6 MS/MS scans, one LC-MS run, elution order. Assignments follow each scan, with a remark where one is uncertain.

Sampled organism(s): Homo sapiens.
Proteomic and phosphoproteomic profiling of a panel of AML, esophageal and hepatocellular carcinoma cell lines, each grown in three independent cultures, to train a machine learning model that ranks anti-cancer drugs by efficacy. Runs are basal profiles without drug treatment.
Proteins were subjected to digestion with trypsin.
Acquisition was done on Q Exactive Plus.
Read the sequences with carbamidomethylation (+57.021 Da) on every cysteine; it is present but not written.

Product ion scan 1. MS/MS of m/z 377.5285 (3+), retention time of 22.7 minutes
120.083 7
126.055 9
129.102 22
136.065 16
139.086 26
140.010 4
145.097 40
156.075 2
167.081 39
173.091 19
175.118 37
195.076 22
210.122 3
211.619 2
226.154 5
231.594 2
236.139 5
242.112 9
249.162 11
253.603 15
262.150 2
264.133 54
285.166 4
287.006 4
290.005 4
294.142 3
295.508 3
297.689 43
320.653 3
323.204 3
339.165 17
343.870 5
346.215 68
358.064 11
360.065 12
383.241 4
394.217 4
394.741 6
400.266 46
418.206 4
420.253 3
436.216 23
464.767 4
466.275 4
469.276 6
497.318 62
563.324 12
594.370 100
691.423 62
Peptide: no reliable match

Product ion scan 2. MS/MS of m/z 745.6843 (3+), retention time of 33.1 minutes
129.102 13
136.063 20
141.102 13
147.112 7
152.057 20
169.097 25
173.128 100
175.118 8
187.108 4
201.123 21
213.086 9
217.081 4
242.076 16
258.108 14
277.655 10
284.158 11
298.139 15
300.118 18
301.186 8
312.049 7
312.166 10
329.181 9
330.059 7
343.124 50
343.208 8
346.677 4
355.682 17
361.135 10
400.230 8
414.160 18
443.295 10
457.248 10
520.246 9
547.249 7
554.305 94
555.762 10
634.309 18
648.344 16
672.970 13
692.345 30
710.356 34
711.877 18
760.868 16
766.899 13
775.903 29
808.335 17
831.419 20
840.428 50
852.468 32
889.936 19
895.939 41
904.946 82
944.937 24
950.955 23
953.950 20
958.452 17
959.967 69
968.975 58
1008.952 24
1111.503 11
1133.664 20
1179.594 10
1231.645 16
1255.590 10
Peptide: unassigned

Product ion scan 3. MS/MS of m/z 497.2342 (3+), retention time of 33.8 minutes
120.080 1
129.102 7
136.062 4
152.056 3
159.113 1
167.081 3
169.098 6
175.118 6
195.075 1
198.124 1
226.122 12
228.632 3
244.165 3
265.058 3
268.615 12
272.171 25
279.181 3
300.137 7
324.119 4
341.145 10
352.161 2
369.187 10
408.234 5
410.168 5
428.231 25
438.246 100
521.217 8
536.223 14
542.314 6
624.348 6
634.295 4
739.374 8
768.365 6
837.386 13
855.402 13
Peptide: not identified

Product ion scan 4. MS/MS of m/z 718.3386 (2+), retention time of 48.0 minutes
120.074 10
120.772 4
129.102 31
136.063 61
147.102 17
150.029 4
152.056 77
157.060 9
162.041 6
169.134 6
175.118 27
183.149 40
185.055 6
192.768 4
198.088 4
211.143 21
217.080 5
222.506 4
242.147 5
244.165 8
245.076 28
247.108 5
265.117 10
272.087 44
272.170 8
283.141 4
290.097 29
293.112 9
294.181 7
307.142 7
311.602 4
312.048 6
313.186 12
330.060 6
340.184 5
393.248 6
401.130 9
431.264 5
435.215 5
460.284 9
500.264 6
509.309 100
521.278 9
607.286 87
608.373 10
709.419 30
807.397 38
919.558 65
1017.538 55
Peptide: unassigned

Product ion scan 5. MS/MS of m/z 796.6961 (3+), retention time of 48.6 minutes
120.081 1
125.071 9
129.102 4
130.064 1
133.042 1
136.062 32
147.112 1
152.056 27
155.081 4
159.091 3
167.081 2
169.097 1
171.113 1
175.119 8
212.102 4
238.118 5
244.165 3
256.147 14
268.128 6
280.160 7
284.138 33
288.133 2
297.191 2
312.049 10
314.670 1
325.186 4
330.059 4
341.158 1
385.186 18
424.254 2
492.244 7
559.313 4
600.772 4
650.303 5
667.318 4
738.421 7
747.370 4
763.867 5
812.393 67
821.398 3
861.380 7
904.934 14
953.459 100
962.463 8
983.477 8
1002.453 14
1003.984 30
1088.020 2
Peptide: no confident match

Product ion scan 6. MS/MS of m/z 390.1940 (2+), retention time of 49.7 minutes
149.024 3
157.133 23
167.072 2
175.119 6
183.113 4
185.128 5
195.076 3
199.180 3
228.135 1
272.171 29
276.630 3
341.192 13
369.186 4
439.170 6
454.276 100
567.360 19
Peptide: AVLGS[+79.9663]PR, 55% / another sequence or form, 45%
Fragment assignments: 175.12 is y1, 272.17 is y2, 439.17 is y3, 341.19 is y3-H3PO4